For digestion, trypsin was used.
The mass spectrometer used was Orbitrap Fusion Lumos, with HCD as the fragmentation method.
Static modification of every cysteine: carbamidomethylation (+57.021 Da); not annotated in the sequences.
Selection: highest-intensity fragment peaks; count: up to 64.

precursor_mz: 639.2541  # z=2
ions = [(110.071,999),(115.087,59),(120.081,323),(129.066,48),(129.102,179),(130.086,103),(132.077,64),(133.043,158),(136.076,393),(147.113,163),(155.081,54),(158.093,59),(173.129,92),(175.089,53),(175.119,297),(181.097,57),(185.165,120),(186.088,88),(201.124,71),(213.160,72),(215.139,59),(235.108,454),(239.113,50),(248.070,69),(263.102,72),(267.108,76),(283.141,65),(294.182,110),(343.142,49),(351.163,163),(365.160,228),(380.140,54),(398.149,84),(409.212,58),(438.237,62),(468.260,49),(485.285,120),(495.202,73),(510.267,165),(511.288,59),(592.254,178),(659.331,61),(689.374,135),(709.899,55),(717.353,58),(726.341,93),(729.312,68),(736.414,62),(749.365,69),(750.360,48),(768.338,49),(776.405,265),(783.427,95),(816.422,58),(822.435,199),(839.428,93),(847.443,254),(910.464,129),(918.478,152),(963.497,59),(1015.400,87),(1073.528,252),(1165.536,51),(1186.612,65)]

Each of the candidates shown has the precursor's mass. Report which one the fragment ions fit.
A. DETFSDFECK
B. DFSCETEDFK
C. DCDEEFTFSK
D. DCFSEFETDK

Chosen: B (DFSCETEDFK).

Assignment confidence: 0.99
Marked peaks: a2 235.108, immonium F 120.081, y1-18 129.102, y1 147.113, immonium C(cam) 133.043, y2 294.182, y1-17 130.086, y8 1015.400, b2 263.102, y3 409.212, y6 768.338
Further peaks fit a co-eluting peptide: HEMPPHIYAITDTAYR, 3+, precursor 638.98. Ions: y1 175.119, b2 267.108, b3 398.149, b4 495.202, y4 510.267, b5 592.254, y6 726.341, b6 729.312, y7 839.428, y8 910.464, y9 1073.528, y10 1186.612